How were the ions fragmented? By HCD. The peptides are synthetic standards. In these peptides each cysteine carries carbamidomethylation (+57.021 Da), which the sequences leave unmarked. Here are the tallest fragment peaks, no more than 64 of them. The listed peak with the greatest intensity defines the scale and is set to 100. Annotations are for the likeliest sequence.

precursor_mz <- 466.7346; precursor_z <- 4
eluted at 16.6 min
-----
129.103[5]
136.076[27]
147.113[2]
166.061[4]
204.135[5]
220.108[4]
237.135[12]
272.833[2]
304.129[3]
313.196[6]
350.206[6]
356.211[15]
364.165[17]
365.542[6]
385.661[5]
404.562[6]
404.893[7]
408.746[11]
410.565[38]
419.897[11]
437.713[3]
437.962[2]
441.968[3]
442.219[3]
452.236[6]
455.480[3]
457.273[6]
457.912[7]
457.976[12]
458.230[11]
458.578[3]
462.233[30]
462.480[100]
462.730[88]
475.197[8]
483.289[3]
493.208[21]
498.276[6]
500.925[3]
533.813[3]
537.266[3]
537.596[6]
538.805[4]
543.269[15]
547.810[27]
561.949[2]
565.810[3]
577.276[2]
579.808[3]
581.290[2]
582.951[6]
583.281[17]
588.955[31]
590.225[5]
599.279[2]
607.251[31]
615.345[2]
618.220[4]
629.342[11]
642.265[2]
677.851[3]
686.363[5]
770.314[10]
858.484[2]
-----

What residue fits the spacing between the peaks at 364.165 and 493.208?
The interval measures 129.043 and matches glutamate (E), residue mass 129.043.

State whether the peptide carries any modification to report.
No modifications to list.

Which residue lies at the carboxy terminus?
Residue: lysine (K).

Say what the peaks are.
y1 147.113, y2 204.135, y3 364.165, y4 493.208, y5 607.251, y5^2+ 304.129, y6 770.314, y6^2+ 385.661, y13^3+ 543.269, y14^3+ 588.955, y14^4+ 441.968, b2 237.135, b8^2+ 483.289, b9^2+ 547.810, b9^3+ 365.542, b10^2+ 629.342, b10^3+ 419.897, b11^2+ 686.363, b11^3+ 457.912, b12^3+ 500.925, y1-H2O 129.103, y4-H2O 475.197, y5-NH3 590.225, b9-H2O^2+ 538.805, b11-NH3^2+ 677.851, parent-H2O^4+ 462.233, parent-NH3^4+ 462.480, imm. Y 136.076, y14^4+ isotope 442.219, parent-NH3^4+ isotope 462.730

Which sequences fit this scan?
VHIRAKPYEYNECGK [0.99]